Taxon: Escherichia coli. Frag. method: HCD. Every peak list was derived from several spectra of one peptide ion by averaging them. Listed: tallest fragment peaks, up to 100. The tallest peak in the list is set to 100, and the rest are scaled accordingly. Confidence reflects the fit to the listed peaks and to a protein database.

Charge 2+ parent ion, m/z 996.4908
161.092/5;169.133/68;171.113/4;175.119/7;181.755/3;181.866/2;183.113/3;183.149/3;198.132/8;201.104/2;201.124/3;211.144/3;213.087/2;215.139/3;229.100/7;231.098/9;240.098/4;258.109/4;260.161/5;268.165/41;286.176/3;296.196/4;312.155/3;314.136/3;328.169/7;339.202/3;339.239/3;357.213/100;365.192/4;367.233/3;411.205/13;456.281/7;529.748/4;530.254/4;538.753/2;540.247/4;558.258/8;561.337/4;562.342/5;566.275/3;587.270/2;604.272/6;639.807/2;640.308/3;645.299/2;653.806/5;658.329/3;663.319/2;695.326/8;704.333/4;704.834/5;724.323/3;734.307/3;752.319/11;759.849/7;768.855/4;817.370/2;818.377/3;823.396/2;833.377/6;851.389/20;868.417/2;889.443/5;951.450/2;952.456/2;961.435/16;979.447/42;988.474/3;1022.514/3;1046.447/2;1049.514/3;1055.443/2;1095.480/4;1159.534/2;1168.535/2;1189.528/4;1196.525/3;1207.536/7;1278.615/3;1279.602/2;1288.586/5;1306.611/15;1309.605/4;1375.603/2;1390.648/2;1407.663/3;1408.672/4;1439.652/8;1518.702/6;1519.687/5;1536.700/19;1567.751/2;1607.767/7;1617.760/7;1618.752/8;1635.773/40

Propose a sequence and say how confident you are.
1) EQEEVHVQPMVTEVPVAA: confident

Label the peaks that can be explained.
y4+ 357.213, b8+ 979.447, PVA internal 268.165, b14+ 1635.773, b7+ 851.389, b13+ 1536.700, b8-H2O+ 961.435, b11+ 1306.611, b6+ 752.319, TE internal 231.098, PMVTE internal 558.258, b14-NH3+ 1618.752, b12-H2O++ 695.326, y5+ 456.281, PMV internal 328.169, b14-H2O+ 1617.760, b10+ 1207.536, b13-H2O++ 759.849, PM internal 229.100, a14+ 1607.767, b13-H2O+ 1518.702, b7-H2O+ 833.377, b10++ 604.272, b11++ 653.806, b13-NH3+ 1519.687, y2+ 161.092, y3+ 260.161, b11-H2O+ 1288.586, b12++ iso1 704.834, b12+ iso1 1408.672, b2-H2O+ 240.098, b9-H2O++ iso1 530.254, b13++ 768.855, b9-H2O++ 529.748, VA internal 171.113, b12++ 704.333, b2+ 258.109, HVQ internal 365.192, b10-H2O+ 1189.528, VPV internal 296.196, y4-H2O+ 339.202, b6-H2O+ 734.307, VT internal 201.124, VT-H2O internal 183.113, a6+ 724.323, b12+ 1407.663, a11+ 1278.615, VPVA internal 367.233, b14++ 818.377, TE-H2O internal 213.087, a7+ 823.396, b11-NH3++ 645.299, a8+ iso1 952.456, a8+ 951.450, PM-CO internal 201.104, b9++ 538.753, a11+ iso1 1279.602

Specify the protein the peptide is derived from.
Ribonuclease E (rne, P21513), residues 861 to 878.

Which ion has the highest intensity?
Ion y4+ is the peak at m/z 357.213: the last 4 residues (PVAA), charge 1+.